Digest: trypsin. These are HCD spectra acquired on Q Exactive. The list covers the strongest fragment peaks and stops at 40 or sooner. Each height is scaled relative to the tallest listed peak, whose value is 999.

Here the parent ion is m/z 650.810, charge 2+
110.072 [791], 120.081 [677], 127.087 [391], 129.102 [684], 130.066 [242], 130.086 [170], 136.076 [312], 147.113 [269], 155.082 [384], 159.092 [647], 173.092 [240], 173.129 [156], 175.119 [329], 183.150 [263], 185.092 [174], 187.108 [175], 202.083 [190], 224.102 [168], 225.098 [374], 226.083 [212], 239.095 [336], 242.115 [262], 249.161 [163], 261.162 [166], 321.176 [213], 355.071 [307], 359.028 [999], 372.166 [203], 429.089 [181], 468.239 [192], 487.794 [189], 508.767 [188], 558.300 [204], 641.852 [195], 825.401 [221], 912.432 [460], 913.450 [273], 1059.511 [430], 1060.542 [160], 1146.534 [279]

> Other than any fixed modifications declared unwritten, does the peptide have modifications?
No, there is none to report.

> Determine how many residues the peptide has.
The peptide is 12 residues long.

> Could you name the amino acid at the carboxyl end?
Lysine (K)

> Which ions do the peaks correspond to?
- 147.11: y1+
- 321.18: y3+
- 825.40: y7+
- 912.43: y8+
- 1059.51: y9+
- 1146.53: y10+
- 155.08: b2+
- 242.12: b3+
- 129.10: y1-H2O+
- 130.09: y1-NH3+
- 224.10: b3-H2O+
- 127.09: a2+
- 120.08: Imm-F

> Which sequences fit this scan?
GPSFSLEDFSSK (confidence 99%)